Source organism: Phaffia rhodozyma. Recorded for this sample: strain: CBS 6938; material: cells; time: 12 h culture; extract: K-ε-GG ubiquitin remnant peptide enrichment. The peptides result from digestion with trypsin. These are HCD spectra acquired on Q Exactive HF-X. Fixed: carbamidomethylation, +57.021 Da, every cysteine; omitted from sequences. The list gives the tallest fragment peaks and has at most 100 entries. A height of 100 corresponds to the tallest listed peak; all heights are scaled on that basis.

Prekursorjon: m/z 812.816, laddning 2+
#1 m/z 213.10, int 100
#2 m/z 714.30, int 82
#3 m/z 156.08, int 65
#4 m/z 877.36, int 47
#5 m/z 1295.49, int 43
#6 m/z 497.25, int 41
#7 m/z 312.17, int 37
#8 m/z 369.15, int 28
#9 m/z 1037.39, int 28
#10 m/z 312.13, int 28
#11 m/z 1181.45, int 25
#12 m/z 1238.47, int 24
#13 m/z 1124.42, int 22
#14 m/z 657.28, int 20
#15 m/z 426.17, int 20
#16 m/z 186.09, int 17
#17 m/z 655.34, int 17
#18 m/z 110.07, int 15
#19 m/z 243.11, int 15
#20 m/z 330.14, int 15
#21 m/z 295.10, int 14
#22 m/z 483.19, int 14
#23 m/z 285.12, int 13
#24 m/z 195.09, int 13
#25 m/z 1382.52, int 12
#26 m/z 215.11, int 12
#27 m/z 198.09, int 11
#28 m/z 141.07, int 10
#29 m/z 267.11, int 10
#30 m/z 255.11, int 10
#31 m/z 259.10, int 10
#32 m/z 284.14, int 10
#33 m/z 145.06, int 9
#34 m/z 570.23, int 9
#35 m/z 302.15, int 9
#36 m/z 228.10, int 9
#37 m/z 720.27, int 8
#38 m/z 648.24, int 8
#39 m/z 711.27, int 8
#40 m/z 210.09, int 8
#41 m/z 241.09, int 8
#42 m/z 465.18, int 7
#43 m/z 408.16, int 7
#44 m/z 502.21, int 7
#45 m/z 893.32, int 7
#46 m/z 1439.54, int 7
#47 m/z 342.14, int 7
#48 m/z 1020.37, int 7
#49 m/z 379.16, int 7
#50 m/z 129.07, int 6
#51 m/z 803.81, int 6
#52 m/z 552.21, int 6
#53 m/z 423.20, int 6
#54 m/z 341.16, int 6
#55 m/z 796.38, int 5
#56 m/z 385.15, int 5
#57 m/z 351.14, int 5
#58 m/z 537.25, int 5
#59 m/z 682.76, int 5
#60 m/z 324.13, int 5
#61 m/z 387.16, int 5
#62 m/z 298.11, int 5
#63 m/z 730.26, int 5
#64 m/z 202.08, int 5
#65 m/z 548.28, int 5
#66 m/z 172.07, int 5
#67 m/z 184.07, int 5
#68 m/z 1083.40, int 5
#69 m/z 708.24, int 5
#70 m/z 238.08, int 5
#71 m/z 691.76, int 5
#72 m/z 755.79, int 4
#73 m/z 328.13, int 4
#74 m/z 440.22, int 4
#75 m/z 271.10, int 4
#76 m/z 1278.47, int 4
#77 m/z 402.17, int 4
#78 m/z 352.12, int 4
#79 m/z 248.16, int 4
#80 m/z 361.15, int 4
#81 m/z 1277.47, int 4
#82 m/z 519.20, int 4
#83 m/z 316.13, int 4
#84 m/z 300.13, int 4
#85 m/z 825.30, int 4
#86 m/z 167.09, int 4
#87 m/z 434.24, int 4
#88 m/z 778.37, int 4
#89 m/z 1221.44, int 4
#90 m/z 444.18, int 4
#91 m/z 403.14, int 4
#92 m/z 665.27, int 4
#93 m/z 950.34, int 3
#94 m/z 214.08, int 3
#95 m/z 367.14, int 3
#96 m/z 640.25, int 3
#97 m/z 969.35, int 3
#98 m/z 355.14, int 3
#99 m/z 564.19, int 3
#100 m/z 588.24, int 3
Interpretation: GGAGSGGGSCYGCGQVGH
Match confidence: 0.99
Other possibilities: -
Molecular formula: C62H93N23O25S2
Calculated mass: 1623.6154 Da
Matched intensity: 76%
Taxon: Phaffia rhodozyma
Peaks accounted for: y1 = 156.08; y2 = 213.10; y3 = 312.17; y4 = 440.22; y5 = 497.25; y6 = 657.28; y7 = 714.30; y8 = 877.36; y9 = 1037.39; y9 2+ = 519.20; y10 = 1124.42; y11 = 1181.45; y12 = 1238.47; y13 = 1295.49; y13 2+ = 648.24; y14 = 1382.52; y14 2+ = 691.76; y15 = 1439.54; y15 2+ = 720.27; y16 2+ = 755.79; b3 = 186.09; b4 = 243.11; b5 = 330.14; b6 = 387.16; b7 = 444.18; b9 = 588.24; y2-H2O = 195.09; y4-NH3 = 423.20; y6-NH3 = 640.25; y9-NH3 = 1020.37; y12-NH3 = 1221.44; y13-H2O = 1277.47; y13-NH3 = 1278.47; y14-H2O 2+ = 682.76; y15-H2O 2+ = 711.27; b5-H2O = 312.13; b6-H2O = 369.15; b7-H2O = 426.17; b8-H2O = 483.19; b9-H2O = 570.23; b10-H2O = 730.26; b11-H2O = 893.32; b12-H2O = 950.34; a4 = 215.11; a5 = 302.15; precursor-H2O 2+ = 803.81; int GA = 129.07; int GS = 145.06; int GGG = 172.07; int GSG-H2O = 184.07; int GSG = 202.08; int GSGG = 259.10; int GCGQ = 403.14; imm(H) = 110.07